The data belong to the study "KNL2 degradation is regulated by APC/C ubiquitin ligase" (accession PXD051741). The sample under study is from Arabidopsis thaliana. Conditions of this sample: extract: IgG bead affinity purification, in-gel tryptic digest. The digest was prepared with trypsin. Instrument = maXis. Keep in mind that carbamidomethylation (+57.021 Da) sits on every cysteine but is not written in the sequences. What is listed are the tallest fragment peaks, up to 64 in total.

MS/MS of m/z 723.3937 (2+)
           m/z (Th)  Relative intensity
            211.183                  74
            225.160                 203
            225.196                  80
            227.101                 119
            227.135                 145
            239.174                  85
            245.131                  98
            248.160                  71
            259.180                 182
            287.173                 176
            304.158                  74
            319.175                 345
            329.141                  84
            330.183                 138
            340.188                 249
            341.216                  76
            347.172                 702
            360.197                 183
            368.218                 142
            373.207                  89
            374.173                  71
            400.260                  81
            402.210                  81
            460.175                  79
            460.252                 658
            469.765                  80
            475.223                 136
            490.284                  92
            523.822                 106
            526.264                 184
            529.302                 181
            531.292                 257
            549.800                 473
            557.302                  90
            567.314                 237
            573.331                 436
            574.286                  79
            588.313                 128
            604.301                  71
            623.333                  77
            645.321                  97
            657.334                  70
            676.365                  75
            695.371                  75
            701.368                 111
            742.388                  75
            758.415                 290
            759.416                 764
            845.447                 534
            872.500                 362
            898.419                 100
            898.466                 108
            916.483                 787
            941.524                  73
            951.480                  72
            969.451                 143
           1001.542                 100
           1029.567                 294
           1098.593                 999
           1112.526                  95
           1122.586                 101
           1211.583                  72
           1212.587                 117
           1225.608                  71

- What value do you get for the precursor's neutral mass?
  Multiplying (m/z − 1.00728) by 2 gives a neutral mass of 1444.773 Da.

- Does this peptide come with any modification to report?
  Modifications to report: none.

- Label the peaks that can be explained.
  304.158 is y_2; 330.183 is b_3-H2O; 340.188 is internal PEL; 374.173 is internal FPE; 460.252 is y_4; 526.264 is internal PELW; 549.800 is y_9²⁺; 573.331 is y_5; 574.286 is b_5; 623.333 is y_10²⁺; 742.388 is y_6-NH3; 759.416 is y_6; 872.500 is y_7; 1001.542 is y_8; 1098.593 is y_9

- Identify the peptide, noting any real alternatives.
  LSFPELWLGVER [0.99]

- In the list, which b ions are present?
  b5.

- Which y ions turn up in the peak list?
  y2, y4, y5, y6, y7, y8, y9 and y10.

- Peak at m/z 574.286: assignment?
  Ion b_5 is the peak at m/z 574.286: the first 5 residues (LSFPE), charge 1+.